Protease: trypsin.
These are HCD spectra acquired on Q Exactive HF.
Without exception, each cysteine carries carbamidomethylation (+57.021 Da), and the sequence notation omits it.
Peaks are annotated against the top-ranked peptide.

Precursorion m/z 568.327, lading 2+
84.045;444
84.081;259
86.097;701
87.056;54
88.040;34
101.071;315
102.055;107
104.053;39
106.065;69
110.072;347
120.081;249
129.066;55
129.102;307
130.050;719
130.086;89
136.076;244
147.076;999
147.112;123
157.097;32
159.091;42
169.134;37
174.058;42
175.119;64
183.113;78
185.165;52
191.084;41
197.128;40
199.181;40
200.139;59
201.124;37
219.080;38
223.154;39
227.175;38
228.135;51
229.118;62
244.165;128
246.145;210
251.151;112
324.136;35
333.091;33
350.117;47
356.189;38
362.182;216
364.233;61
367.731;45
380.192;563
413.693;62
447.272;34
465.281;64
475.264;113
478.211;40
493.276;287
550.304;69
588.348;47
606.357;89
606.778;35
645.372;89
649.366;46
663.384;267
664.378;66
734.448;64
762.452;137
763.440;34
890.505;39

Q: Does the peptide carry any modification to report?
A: No modifications to list.

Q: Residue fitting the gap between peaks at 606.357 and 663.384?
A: The gap equals 57.027 and corresponds to glycine (G), which has a residue mass of 57.021.

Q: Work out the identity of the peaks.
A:
147.076  y1 +Q
246.145  y2 +V
380.192  b3 +ELH
493.276  b4 +L
606.357  b5 +L
663.384  b6 +G
762.452  b7 +V
890.505  b8 +Q
129.066  y1-H2O
130.050  y1-NH3
228.135  y2-H2O
229.118  y2-NH3
362.182  b3-H2O
475.264  b4-H2O
588.348  b5-H2O
645.372  b6-H2O
102.055  a1
465.281  a4
129.102  internal-GV-CO
157.097  internal-GV
199.181  internal-LL-CO
223.154  internal-LH-CO
227.175  internal-LL
251.151  internal-LH
364.233  internal-LHL
84.045  E-H2O immonium
86.097  L/I immonium
101.071  Q immonium
110.072  H immonium

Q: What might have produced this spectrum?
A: ELHLLGVQVQ
Probability correct: 0.99

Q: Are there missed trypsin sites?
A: Missed sites: 0.

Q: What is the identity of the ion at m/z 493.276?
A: The identity of the m/z 493.276 peak is b4: the first 4 residues (ELHL), charge 1+.